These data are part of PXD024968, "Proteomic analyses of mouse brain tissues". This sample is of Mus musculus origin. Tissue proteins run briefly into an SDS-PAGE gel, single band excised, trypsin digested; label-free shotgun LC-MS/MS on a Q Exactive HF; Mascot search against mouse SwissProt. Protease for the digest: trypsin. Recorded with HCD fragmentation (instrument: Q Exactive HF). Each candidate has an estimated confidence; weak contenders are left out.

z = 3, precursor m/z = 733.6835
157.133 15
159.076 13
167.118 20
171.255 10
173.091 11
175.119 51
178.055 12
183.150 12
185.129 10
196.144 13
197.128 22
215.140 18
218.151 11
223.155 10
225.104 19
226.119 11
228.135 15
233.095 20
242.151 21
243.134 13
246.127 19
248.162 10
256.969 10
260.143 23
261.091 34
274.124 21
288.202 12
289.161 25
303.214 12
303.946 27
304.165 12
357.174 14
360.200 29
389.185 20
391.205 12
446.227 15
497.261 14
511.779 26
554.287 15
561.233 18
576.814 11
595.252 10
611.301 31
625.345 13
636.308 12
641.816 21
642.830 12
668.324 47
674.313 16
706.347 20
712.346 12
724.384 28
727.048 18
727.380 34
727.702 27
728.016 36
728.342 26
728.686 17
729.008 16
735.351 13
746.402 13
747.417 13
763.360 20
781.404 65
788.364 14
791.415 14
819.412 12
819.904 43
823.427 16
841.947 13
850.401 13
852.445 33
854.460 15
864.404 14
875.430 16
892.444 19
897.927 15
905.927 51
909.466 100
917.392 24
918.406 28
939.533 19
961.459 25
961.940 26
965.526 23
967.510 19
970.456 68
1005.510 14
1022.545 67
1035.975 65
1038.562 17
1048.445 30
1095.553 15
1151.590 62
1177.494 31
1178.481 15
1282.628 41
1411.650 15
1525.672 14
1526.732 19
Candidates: {"KMEGDLNEMEIQLNH[Carbamidomethyl]ANR": "fair"}
Ions assigned: y1 at 175.119, internal-EI-28 at 215.140, internal-LN at 228.135, internal-ME-28 at 233.095, internal-IQ at 242.151, internal-EI at 243.134, b2 at 260.143, internal-ME at 261.091, y2 at 289.161, internal-LNE at 357.174, y3 at 360.200, b3 at 389.185, y6^2 at 391.205, y8^2 at 511.779, y4 at 554.287, b5 at 561.233, y10^2 at 641.816, y5 at 668.324, b6 at 674.313, y11^2 at 706.347, p-17^3 at 728.016, y12^2 at 763.360, y6 at 781.404, b7 at 788.364, y13^2 at 819.904, y7-17 at 892.444, y15^2 at 905.927, y7 at 909.466, b8 at 917.392, y16-18^2 at 961.459, y16-17^2 at 961.940, y16^2 at 970.456, y8-17 at 1005.510, y8 at 1022.545, y17^2 at 1035.975, b9 at 1048.445, y9 at 1151.590, b10 at 1177.494, y10 at 1282.628, y11 at 1411.650